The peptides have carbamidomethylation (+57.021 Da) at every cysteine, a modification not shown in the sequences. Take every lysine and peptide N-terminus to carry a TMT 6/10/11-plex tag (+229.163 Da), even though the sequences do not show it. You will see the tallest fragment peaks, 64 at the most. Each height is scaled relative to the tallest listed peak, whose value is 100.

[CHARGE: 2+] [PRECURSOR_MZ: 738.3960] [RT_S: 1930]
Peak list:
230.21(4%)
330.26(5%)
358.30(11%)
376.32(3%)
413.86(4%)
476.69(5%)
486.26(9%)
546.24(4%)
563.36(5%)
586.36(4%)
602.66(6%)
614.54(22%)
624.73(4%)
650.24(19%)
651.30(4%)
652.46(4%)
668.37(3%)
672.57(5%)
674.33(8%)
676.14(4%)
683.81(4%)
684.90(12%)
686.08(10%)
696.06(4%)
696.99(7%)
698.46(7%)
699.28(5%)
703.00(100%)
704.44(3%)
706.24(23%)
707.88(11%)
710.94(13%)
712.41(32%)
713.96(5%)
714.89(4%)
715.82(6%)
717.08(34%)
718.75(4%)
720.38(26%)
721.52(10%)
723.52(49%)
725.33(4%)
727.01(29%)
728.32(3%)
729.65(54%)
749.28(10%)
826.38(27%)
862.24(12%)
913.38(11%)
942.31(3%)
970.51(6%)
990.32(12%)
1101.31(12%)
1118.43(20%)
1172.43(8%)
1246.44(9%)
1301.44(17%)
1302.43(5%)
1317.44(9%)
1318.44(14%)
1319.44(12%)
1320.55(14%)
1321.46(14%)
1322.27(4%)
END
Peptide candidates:
1. QQQLVSGMAER, very high, 99%
Theoretical neutral mass: 1474.7765 Da | Matched intensity: 31% | Bonds covered: 9 of 10 | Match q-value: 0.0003
Annotated peaks:
mz,ion
330.26,a1
358.30,b1
486.26,b2
546.24,y5-17
586.36,a3
650.24,y6
651.30,y6 isotope
729.65,parent-18^2
749.28,y7
826.38,b5
862.24,y8
913.38,b6
970.51,b7
990.32,y9
1101.31,b8 or y10-17
1118.43,y10
1172.43,b9
1301.44,b10
1302.43,b10 isotope

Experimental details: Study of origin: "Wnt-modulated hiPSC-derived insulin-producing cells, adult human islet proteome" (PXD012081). Taxonomy: Homo sapiens. The sample: run type: fraction series; material: hiPSC-derived pancreatic endocrine cells and adult pancreatic islets (mixed in TMT pool); extract: basic pH reversed-phase peptide fraction. The proteins underwent trypsin digestion. MS/MS on Orbitrap Fusion, fragmentation by CID. Fragment masses are of low resolution, good to about 0.5 m/z.